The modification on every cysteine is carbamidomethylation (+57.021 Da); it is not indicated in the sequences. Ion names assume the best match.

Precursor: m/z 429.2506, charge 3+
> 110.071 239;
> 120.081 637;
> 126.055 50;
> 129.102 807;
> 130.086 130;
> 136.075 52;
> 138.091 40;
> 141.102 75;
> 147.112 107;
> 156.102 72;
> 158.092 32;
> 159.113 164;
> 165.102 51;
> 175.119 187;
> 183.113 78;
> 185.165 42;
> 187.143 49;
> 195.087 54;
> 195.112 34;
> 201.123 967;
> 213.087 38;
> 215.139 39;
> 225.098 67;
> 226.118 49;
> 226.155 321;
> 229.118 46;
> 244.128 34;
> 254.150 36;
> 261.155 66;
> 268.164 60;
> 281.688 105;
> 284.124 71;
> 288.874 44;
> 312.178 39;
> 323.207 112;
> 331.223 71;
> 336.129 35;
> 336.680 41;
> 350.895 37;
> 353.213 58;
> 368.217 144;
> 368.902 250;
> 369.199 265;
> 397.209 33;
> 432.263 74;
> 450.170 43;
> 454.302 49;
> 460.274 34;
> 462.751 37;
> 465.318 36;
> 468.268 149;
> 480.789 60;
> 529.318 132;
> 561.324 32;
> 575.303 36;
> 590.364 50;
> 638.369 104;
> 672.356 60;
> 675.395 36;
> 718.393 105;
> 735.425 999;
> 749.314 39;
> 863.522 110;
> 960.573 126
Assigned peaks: 175.12 is y1+; 312.18 is y2+; 369.20 is y3+; 468.27 is y4+; 638.37 is y6+; 735.43 is y7+; 368.22 is y7++; 863.52 is y8+; 432.26 is y8++; 960.57 is y9+; 480.79 is y9++; 529.32 is y10++; 353.21 is y10+++; 229.12 is b2+; 158.09 is y1-NH3+; 718.39 is y7-NH3+; 201.12 is a2+; 195.09 is internal-GH; 195.11 is internal-PP; 226.16 is internal-PK; 268.16 is internal-PGL; 323.21 is internal-PPK; 590.36 is internal-PPKPGL; 110.07 is imm. H
Interpretation: DLPPKPGLVGHR
P(correct): 99%
Competing matches: none
Elemental formula: C58H96N18O15; Error: -0.2 ppm; Bond coverage: 9 of 11

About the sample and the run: The sample: run type: standard. For these spectra the fragmentation method was HCD. The peptides are synthetic standards.